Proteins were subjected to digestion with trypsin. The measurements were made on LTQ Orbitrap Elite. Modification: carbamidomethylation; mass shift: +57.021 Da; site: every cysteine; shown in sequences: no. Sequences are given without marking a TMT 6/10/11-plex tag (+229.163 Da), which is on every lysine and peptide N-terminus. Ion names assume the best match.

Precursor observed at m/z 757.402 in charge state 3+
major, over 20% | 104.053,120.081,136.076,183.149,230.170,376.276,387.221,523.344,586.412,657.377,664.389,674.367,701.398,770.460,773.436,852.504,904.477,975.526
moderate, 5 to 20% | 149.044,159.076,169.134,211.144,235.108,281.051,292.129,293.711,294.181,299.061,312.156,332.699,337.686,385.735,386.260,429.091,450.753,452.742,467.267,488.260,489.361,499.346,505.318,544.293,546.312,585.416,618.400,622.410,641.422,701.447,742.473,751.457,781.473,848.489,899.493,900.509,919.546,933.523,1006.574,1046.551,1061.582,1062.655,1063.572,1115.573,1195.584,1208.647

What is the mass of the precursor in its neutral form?
The m/z less the proton mass (1.00728), all multiplied by 3, is 2269.184 Da.

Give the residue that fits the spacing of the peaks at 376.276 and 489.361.
A difference of 113.085 is observed; it matches leucine or isoleucine (L/I), residue mass 113.084.

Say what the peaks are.
mz,ion
376.276,y1
489.361,y2
586.412,y3
293.711,y3++
701.447,y4
919.546,y6
1006.574,y7
546.312,b3
674.367,b4
773.436,b5
904.477,b6
1046.551,b8
1115.573,b9-H2O
104.053,Imm-M
120.081,Imm-F
230.170,whole tag

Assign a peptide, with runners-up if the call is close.
1) QSTQVMAASMSAFDPLK | 0.99

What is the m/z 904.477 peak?
At m/z 904.477: b6, corresponding to the first 6 residues (QSTQVM), charge 1+.

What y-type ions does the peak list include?
y1, y2, y3, y4, y6 and y7.